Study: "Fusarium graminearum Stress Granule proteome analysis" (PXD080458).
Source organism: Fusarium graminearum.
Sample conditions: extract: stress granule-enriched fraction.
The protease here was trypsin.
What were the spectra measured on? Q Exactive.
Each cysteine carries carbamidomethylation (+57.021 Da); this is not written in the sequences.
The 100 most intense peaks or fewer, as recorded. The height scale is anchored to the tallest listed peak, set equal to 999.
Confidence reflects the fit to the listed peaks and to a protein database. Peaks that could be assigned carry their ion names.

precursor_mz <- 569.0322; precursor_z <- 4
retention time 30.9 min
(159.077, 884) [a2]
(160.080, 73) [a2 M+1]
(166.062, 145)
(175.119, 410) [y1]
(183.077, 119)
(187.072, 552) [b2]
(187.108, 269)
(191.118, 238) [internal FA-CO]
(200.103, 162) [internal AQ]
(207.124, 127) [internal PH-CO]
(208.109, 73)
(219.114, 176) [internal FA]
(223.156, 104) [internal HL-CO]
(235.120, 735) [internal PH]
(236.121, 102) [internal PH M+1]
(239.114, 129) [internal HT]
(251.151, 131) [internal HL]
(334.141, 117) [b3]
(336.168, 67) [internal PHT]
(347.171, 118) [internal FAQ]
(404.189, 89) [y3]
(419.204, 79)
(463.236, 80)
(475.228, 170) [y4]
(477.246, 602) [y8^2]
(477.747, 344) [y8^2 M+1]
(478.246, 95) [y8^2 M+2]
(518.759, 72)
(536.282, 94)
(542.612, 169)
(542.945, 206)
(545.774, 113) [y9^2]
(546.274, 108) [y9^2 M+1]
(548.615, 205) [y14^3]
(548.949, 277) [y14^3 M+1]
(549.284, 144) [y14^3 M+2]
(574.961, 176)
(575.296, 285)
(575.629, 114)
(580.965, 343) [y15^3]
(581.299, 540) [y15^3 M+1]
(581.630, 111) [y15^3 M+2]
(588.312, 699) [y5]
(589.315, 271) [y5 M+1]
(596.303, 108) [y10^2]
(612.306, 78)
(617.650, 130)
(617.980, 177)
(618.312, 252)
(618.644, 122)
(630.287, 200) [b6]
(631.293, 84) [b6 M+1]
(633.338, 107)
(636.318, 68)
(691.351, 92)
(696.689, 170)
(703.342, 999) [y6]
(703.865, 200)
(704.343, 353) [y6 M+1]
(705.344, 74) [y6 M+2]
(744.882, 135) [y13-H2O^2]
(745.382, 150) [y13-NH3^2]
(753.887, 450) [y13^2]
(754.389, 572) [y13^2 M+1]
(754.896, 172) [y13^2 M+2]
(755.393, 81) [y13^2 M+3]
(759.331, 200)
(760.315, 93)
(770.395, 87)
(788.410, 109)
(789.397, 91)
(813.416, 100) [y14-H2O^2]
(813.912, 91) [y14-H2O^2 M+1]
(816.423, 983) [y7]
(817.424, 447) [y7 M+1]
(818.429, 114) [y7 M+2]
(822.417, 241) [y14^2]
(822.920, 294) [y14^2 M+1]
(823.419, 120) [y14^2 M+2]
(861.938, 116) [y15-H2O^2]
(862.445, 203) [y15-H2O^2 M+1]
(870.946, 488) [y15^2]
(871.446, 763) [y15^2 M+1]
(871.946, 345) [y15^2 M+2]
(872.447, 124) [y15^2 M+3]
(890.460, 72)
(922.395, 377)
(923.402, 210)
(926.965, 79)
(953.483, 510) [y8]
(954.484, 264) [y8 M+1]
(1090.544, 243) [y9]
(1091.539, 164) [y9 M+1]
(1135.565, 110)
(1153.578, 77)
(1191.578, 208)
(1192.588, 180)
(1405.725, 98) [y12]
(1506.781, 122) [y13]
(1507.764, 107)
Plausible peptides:
1. GEFAQPHTTITHHLDLANDR: 99%
PTMs: none | Formula: C98H149N31O32 | Calculated mass: 2272.0985 Da | Error: +0.5 ppm | Explained intensity: 77% | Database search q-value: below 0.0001 | Taxon: Gibberella zeae | Measured neutral mass: 2272.100 Da | Order not fixed by the main ion series: G1-E2, A4-Q5, T9-I10, N18-D19